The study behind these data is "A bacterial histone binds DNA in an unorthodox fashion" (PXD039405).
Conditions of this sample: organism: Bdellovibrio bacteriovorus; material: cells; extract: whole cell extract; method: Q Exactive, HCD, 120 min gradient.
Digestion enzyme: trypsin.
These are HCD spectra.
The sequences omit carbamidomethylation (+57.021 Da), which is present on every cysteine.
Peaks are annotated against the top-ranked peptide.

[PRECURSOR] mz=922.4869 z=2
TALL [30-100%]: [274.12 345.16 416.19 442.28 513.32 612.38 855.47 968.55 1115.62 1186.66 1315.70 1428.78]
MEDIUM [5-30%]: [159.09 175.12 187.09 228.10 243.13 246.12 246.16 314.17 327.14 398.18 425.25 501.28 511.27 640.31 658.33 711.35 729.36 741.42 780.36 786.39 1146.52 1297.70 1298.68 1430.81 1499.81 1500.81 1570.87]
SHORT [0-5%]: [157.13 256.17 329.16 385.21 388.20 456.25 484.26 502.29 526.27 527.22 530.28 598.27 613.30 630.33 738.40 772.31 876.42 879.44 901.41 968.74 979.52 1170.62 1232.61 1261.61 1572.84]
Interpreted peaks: imm(W) = 159.09, y1 = 175.12, LE internal = 243.13, a2 = 246.12, y2 = 246.16, AAL internal = 256.17, b2 = 274.12, ALE internal = 314.17, b3-H2O = 327.14, WAA internal = 329.16, b3 = 345.16, AALE internal = 385.21, a4 = 388.20, b4-H2O = 398.18, b4 = 416.19, y4-NH3 = 425.25, y4 = 442.28, LNEV internal = 456.25, b5-H2O = 511.27, y5 = 513.32, y6 = 612.38, a6 = 630.33, b6-H2O = 640.31, b6 = 658.33, b7-H2O = 711.35, b7 = 729.36, y7 = 741.42, y8 = 855.47, b8 = 876.42, y9 = 968.55, y10 = 1115.62, y11 = 1186.66, b11 = 1232.61, y12-H2O = 1297.70, y12-NH3 = 1298.68, y12 = 1315.70, y13 = 1428.78, y14 = 1499.81, y14 isotope = 1500.81, y15 = 1570.87
Candidate sequences:
- SWAALEAFLNEVAPVAR	confident
PTMs: none
Bonds covered: 14 of 16
Taxon: Bdellovibrio bacteriovorus
Order not shown by the fragments: S1-W2, P14-V15